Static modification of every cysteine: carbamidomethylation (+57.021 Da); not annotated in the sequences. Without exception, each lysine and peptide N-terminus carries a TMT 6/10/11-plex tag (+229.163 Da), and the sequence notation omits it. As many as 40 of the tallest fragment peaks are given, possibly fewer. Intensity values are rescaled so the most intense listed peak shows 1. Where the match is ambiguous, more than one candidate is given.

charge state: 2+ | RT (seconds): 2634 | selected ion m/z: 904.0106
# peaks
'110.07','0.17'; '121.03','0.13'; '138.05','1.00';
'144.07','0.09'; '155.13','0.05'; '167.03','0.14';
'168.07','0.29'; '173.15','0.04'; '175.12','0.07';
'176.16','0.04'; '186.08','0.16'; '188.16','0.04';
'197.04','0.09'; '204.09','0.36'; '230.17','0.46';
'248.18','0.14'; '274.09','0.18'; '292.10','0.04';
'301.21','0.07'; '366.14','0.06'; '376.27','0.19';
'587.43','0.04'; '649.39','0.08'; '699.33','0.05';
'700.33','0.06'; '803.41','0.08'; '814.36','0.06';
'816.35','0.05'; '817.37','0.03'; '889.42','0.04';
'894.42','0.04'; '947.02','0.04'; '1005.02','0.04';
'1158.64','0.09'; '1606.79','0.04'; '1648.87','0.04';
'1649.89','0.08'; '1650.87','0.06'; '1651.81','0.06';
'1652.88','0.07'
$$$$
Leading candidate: KTSHMDCIK
Conf.: very likely, 90%
Error: -1.9 ppm
Explained intensity: 21%
Bonds covered: 3 of 8
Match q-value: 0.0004
Protein match: Serotransferrin (TF, Q29443)
Species: Bos taurus
Peak labels:
376.27 → y1 +K
649.39 → y3 +CI
587.43 → b1 +K
1158.64 → b6
110.07 → imm H
230.17 → tag ion

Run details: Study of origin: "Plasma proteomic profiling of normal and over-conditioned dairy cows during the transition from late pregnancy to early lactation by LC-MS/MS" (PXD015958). Sample source (organism): Bos taurus. Sample conditions: strain: Holstein; material: blood plasma. Enzyme used for proteolysis: trypsin. Source instrument: Q Exactive Plus.